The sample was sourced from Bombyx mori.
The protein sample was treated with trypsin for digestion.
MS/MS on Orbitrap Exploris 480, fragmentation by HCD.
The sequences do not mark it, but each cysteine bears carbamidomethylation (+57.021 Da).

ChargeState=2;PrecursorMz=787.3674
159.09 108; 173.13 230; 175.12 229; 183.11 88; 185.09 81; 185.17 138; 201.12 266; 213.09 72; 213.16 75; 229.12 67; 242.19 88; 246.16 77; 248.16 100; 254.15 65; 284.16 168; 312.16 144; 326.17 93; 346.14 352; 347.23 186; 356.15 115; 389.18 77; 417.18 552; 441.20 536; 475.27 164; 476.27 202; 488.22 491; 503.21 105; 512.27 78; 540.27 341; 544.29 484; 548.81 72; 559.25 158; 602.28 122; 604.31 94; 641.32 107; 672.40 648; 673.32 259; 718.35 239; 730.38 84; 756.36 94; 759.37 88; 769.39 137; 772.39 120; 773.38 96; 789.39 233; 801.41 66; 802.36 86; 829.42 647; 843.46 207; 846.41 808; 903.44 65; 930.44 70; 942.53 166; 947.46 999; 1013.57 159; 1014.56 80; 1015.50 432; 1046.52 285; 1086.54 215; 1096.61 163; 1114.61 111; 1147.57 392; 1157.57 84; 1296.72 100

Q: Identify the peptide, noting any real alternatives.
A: [Gln->pyro-Glu]-QYAAAAWGVEPGAGSR
Match confidence: strong
Alternative assignments: none

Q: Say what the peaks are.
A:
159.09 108 [imm(W)]; 173.13 230 [none]; 175.12 229 [y1]; 183.11 88 [none]; 185.09 81 [none]; 185.17 138 [none]; 201.12 266 [none]; 213.09 72 [none]; 213.16 75 [none]; 229.12 67 [none]; 242.19 88 [none]; 246.16 77 [none]; 248.16 100 [none]; 254.15 65 [none]; 284.16 168 [none]; 312.16 144 [none]; 326.17 93 [int. VEP]; 346.14 352 [b3]; 347.23 186 [none]; 356.15 115 [none]; 389.18 77 [a4]; 417.18 552 [b4]; 441.20 536 [none]; 475.27 164 [none]; 476.27 202 [none]; 488.22 491 [b5]; 503.21 105 [none]; 512.27 78 [none]; 540.27 341 [none]; 544.29 484 [y6]; 548.81 72 [none]; 559.25 158 [b6]; 602.28 122 [none]; 604.31 94 [none]; 641.32 107 [y14-H2O++]; 672.40 648 [none]; 673.32 259 [y7]; 718.35 239 [none]; 730.38 84 [none]; 756.36 94 [none]; 759.37 88 [none]; 769.39 137 [none]; 772.39 120 [y8]; 773.38 96 [none]; 789.39 233 [none]; 801.41 66 [none]; 802.36 86 [none]; 829.42 647 [y9]; 843.46 207 [none]; 846.41 808 [none]; 903.44 65 [none]; 930.44 70 [none]; 942.53 166 [none]; 947.46 999 [none]; 1013.57 159 [none]; 1014.56 80 [none]; 1015.50 432 [y10]; 1046.52 285 [none]; 1086.54 215 [y11]; 1096.61 163 [none]; 1114.61 111 [none]; 1147.57 392 [none]; 1157.57 84 [y12]; 1296.72 100 [none]
Probably mixed in: VLKPEEFVATVTVTGANETQAR/3 at m/z 787.42, with b2 213.16, y2 246.16, y4 475.27, y5 604.31, y6 718.35, y7 789.39, b7 843.46, y8 846.41, b8 942.53, y9 947.46, b9 1013.57, y10 1046.52, b10 1114.61, y11 1147.57